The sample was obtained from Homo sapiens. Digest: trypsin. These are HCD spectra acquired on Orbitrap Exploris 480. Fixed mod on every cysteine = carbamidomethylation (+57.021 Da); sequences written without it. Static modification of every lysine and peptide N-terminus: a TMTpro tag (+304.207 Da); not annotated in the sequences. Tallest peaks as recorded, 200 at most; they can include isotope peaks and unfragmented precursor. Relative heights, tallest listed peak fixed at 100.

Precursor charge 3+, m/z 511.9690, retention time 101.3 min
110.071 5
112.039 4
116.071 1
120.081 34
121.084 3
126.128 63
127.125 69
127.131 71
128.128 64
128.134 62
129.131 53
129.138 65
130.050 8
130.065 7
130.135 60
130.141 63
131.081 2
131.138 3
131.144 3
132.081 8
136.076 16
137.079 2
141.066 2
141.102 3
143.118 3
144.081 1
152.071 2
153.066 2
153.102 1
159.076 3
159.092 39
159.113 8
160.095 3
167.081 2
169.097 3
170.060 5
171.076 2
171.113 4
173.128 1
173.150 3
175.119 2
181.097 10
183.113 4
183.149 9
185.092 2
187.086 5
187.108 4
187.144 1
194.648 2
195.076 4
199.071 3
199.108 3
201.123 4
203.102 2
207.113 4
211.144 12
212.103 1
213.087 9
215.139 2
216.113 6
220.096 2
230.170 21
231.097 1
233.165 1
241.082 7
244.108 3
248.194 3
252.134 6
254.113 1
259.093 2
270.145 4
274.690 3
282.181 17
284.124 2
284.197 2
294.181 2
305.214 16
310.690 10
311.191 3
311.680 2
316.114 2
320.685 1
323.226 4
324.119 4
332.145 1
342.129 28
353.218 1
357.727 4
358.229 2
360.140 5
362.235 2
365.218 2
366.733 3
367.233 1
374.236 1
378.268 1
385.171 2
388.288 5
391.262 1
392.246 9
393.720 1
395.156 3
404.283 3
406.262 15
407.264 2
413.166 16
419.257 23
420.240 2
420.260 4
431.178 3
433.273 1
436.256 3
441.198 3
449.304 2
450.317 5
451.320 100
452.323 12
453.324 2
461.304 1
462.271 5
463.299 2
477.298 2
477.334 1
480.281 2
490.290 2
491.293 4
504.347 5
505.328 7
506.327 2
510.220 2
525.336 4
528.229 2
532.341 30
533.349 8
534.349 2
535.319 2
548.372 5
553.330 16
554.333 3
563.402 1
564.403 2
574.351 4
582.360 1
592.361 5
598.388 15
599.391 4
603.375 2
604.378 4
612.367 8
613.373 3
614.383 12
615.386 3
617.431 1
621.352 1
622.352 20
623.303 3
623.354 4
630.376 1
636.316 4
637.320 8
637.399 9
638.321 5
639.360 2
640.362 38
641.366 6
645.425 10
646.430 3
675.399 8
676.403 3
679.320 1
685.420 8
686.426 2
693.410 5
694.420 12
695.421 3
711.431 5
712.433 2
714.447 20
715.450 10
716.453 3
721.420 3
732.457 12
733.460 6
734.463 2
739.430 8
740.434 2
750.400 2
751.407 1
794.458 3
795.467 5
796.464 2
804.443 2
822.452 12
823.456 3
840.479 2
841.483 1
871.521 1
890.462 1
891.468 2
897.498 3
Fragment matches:
451.320	y1 +K
637.399	y2 +W
694.420	y3 +G
795.467	y4 +T
491.293	y6++ +SV
406.262	b1 +T
553.330	b2 +F
640.362	b3 +S
739.430	b4 +V
840.479	b5 +T
897.498	b6 +G
310.690	y2-NH3++
535.319	b2-H2O
622.352	b3-H2O
721.420	b4-H2O
378.268	a1
525.336	a2
612.367	a3
711.431	a4
120.081	imm(F)
159.092	imm(W)
305.214	tag ion
126.128	reporter
127.125	reporter
127.131	reporter
128.128	reporter
128.134	reporter
129.131	reporter
129.138	reporter
130.135	reporter
130.141	reporter
131.138	reporter
131.144	reporter
121.084	imm(F) iso1
160.095	imm(W) iso1
311.191	y2-NH3++ iso1
407.264	b1 iso1
452.323	y1 iso1
453.324	y1 iso2
554.333	b2 iso1
613.373	a3 iso1
623.354	b3-H2O iso1
641.366	b3 iso1
695.421	y3 iso1
712.433	a4 iso1
740.434	b4 iso1
796.464	y4 iso1
841.483	b5 iso1
Suggested sequence: TFSVTGWK
Assignment confidence: near certain, 99%
Calculated mass: 1532.8848 Da; Precursor error: +0.2 ppm; Share of listed intensity explained: 58%; Bonds covered: 7 of 7; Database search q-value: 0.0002; Taxon: Homo sapiens; Precursor neutral mass: 1532.885 Da; Order taken from the database: none